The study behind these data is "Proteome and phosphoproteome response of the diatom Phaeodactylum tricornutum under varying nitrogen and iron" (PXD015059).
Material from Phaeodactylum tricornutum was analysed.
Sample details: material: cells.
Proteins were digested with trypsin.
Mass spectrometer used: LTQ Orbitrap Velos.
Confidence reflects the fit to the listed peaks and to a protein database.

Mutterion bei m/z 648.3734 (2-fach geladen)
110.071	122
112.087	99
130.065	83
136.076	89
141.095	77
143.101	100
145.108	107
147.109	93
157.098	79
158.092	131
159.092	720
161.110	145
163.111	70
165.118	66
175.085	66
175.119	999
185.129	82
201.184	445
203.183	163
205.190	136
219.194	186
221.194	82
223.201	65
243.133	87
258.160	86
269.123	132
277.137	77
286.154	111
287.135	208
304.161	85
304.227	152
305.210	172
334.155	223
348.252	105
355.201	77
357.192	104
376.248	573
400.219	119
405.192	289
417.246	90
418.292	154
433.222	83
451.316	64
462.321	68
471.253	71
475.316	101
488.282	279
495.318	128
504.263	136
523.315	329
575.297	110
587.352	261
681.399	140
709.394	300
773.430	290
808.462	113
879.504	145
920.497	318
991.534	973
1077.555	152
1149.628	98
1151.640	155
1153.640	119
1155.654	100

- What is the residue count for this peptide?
  8 residues in total.

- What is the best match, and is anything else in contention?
  1. [iTRAQ8plex]-AFWVALER, 0.99

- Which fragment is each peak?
  y1 175.119, y2 304.161, y3 417.246, y4 488.282, y5 587.352, y6 773.430, y7 920.497, b1 376.248, b2 523.315, b3 709.394, b4 808.462, b5 879.504, y1-17 158.092, y2-18 286.154, y2-17 287.135, y3-17 400.219, y4-17 471.253, a1 348.252, a2 495.318, a3 681.399, int(AL) 185.129, int(LE) 243.133, int(FW) 334.155, int(WVA) 357.192, int(FWV) 433.222, int(FWVA) 504.263, imm R-17 112.087, imm W 159.092, whole tag 305.210

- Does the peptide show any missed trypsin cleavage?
  Count: 0.